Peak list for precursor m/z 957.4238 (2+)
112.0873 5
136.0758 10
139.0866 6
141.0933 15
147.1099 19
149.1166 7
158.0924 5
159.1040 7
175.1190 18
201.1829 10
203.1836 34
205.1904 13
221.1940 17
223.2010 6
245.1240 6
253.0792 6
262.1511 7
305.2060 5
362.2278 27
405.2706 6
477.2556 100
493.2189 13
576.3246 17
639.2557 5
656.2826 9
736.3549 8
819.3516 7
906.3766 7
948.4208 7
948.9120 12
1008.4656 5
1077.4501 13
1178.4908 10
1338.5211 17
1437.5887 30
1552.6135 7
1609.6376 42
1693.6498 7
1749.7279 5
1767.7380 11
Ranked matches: {"(+304.21)-GDVC(+57.02)TGNSYYGC(+71.04)SR": "75%", "other": "25%"}
Explained peaks: 1437.5887 = y12, 175.1190 = y1, 576.3246 = b3, 1338.5211 = y11, 1077.4501 = y9, 493.2189 = y4, 948.9120 = precursor-NH3 2+, 136.0758 = Y immonium, 1178.4908 = y10, 656.2826 = y5, 736.3549 = b4, 819.3516 = y6, 948.4208 = precursor-H2O 2+, 906.3766 = y7, 1552.6135 = y13, 262.1511 = y2, 245.1240 = y2-NH3, 1008.4656 = b7, 639.2557 = y5-NH3, 112.0873 = R-NH3 immonium, 158.0924 = y1-NH3

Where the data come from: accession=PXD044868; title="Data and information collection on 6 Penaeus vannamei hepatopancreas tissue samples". The sample is from Penaeus vannamei. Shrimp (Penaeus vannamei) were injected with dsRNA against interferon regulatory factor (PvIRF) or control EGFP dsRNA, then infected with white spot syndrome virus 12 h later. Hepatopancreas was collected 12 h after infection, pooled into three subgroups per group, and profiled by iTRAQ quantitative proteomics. Recorded for this sample: material: hepatopancreas; treatment: white spot syndrome virus infection; time: 12 h post infection. Protease used: trypsin. The measurements were made on Q Exactive HF.